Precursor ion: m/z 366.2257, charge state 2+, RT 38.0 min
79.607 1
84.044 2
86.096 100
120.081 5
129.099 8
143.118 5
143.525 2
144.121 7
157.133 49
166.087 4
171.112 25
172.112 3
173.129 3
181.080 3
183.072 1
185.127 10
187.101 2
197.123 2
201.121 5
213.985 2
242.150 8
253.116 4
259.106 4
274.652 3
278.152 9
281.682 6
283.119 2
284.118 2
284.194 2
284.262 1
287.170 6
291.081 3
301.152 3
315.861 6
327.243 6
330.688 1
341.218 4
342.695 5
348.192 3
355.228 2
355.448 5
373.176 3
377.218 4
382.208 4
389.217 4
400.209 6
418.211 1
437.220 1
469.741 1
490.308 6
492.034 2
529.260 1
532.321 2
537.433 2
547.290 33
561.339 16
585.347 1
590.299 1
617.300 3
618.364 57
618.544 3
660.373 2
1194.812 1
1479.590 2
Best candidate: LGAIVMK
Reliability: fairly confident
Modified residues: none
Molecular formula: C33H62N8O8S
Theoretical neutral mass: 730.4411 Da
Mass error: -5.9 ppm
Backbone bonds with an ion: 6 of 6
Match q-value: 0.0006
Source protein: Single-stranded DNA-binding protein (L484_022283, W9SGS7)
Location: 155-161
Precursor neutral mass: 730.437 Da
Order not shown by the fragments: none
Fragment matches: 86.096 = immonium L/I | 143.118 = a2 | 157.133 = int. AI-CO | 171.112 = b2 | 185.127 = int. AI | 242.150 = b3 | 278.152 = y2 | 284.194 = int. AIV | 341.218 = int. GAIV | 355.228 = b4 | 377.218 = y3 | 490.308 = y4 | 561.339 = y5 | 585.347 = b6 | 618.364 = y6

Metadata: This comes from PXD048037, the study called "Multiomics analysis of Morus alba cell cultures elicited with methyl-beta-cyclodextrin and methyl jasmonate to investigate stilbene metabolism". The sample was obtained from Morus alba. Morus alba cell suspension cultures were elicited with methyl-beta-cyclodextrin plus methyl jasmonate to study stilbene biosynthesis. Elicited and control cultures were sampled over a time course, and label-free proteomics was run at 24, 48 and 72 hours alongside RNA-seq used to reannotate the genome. Sample details: material: suspension culture cells; extract: total protein, phenol extraction, tryptic digest. The digest was prepared with trypsin. Instrument used: 6550 iFunnel Q-TOF LC/MS. Fragmentation used: CID.